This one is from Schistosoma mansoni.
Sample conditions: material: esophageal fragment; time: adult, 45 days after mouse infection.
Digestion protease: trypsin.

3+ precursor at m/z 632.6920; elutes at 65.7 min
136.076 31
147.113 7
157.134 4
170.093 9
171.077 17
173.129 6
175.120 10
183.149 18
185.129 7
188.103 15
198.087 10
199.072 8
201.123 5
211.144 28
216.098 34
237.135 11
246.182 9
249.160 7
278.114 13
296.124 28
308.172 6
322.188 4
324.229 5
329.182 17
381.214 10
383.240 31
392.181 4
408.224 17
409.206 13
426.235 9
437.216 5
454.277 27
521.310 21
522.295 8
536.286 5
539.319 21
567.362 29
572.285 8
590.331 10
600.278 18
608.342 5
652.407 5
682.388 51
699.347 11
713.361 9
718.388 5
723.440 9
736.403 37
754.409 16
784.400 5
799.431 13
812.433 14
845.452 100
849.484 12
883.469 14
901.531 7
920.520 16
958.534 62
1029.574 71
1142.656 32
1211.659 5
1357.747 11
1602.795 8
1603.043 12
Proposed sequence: QSPLISQLALYDIAHVK, probability 0.99
Modifications: none
Elemental formula: C87H142N22O25
Theoretical neutral mass: 1895.0516 Da
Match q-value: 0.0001
Precursor neutral mass: 1895.054 Da
Order not fixed by the main ion series: Q1-S2, P3-L4, S6-Q7
Marked peaks:
136.076 Y immonium
147.113 y1
157.134 internal LA-CO
173.129 internal IS-CO
183.149 internal PL-CO
185.129 internal LA
188.103 a2
198.087 b2-H2O
199.072 b2-NH3
201.123 internal IS
211.144 internal PL
216.098 b2
237.135 internal HV
246.182 y2
296.124 b3-NH3
308.172 internal AHV
322.188 internal IAH
324.229 internal PLI
329.182 internal ISQ
383.240 y3
392.181 internal LYD
408.224 b4-H2O
409.206 b4-NH3
426.235 b4
437.216 internal DIAH
454.277 y4
521.310 b5-H2O
522.295 b5-NH3
539.319 b5
567.362 y5
608.342 b6-H2O
652.407 internal PLISQL
682.388 y6
736.403 b7-H2O
754.409 b7
845.452 y7
849.484 b8-H2O
920.520 b9-H2O
958.534 y8
1029.574 y9
1142.656 y10
1357.747 y12